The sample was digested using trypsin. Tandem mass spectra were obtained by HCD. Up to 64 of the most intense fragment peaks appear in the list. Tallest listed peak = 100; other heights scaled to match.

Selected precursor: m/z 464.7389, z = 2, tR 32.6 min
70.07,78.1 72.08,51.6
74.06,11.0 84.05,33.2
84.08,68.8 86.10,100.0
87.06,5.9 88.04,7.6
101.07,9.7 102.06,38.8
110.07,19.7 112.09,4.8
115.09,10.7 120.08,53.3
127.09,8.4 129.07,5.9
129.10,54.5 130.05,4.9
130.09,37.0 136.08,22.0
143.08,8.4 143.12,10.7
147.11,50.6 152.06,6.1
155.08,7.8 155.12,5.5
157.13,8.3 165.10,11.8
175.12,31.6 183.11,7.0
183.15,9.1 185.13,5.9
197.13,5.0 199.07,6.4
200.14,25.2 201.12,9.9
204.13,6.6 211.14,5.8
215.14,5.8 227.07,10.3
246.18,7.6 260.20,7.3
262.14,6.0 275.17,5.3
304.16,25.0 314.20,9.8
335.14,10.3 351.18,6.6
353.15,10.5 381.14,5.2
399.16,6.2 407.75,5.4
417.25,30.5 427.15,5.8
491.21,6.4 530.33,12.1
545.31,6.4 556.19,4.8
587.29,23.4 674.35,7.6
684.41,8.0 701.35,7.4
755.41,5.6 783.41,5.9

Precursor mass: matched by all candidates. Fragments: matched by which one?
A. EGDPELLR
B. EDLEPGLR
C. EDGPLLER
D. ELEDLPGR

The answer is C.

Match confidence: 99%
Fragment matches: 86.10 imm. L/I | 70.07 imm. P | 102.06 a1 | 84.05 imm. E-H2O | 175.12 y1 | 417.25 y3 | 304.16 y2 | 530.33 y4 | 227.07 b2-H2O | 314.20 y5++ | 684.41 y6 | 88.04 imm. D | 381.14 b4-H2O | 112.09 imm. R-NH3